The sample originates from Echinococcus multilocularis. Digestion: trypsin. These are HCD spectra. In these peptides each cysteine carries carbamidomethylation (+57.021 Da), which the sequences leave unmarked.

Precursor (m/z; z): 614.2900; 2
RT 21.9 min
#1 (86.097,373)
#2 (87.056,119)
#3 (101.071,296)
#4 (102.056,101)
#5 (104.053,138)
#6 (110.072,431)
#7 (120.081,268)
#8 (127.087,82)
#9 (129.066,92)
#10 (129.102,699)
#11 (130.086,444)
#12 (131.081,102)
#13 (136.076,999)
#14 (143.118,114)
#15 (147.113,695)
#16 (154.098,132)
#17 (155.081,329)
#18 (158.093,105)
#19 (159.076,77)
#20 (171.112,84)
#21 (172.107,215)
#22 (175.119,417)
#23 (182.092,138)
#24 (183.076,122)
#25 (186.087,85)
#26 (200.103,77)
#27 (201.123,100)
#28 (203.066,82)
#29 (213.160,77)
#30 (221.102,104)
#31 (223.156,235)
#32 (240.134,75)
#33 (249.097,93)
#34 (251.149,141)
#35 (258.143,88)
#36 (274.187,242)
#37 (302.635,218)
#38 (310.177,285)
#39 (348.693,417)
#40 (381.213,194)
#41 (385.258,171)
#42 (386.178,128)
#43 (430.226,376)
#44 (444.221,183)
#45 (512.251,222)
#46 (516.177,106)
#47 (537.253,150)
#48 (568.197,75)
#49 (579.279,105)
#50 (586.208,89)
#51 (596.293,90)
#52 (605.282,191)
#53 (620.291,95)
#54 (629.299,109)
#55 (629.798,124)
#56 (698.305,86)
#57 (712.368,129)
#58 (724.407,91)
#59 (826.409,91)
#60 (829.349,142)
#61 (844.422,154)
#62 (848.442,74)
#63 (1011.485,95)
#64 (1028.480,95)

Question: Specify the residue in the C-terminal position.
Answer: Lysine, symbol K.

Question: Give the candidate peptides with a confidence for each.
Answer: QASDNSLMAYK - 0.99

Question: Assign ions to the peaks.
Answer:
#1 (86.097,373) immonium L/I
#2 (87.056,119) immonium N
#3 (101.071,296) a1
#4 (102.056,101) none
#5 (104.053,138) immonium M
#6 (110.072,431) none
#7 (120.081,268) none
#8 (127.087,82) none
#9 (129.066,92) none
#10 (129.102,699) y1-H2O
#11 (130.086,444) y1-NH3
#12 (131.081,102) internal AS-CO
#13 (136.076,999) immonium Y
#14 (143.118,114) none
#15 (147.113,695) y1
#16 (154.098,132) none
#17 (155.081,329) none
#18 (158.093,105) none
#19 (159.076,77) internal AS
#20 (171.112,84) none
#21 (172.107,215) a2
#22 (175.119,417) none
#23 (182.092,138) b2-H2O
#24 (183.076,122) b2-NH3
#25 (186.087,85) none
#26 (200.103,77) b2
#27 (201.123,100) internal SL
#28 (203.066,82) internal SD
#29 (213.160,77) none
#30 (221.102,104) none
#31 (223.156,235) none
#32 (240.134,75) none
#33 (249.097,93) none
#34 (251.149,141) none
#35 (258.143,88) none
#36 (274.187,242) none
#37 (302.635,218) none
#38 (310.177,285) y2
#39 (348.693,417) none
#40 (381.213,194) y3
#41 (385.258,171) none
#42 (386.178,128) none
#43 (430.226,376) none
#44 (444.221,183) none
#45 (512.251,222) y4
#46 (516.177,106) none
#47 (537.253,150) none
#48 (568.197,75) none
#49 (579.279,105) none
#50 (586.208,89) b6-NH3
#51 (596.293,90) none
#52 (605.282,191) prec-H2O^2+
#53 (620.291,95) none
#54 (629.299,109) none
#55 (629.798,124) none
#56 (698.305,86) b7-H2O
#57 (712.368,129) y6
#58 (724.407,91) none
#59 (826.409,91) y7
#60 (829.349,142) b8-H2O
#61 (844.422,154) none
#62 (848.442,74) none
#63 (1011.485,95) none
#64 (1028.480,95) y9

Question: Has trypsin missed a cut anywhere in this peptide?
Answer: None were missed.

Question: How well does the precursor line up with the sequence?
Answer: Taking 614.2873 as the calculated m/z, the error equals +4.3 ppm.

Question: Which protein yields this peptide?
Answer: 14-3-3 protein (EmuJ_001192500, A0A068Y0R4), residues 143 to 153.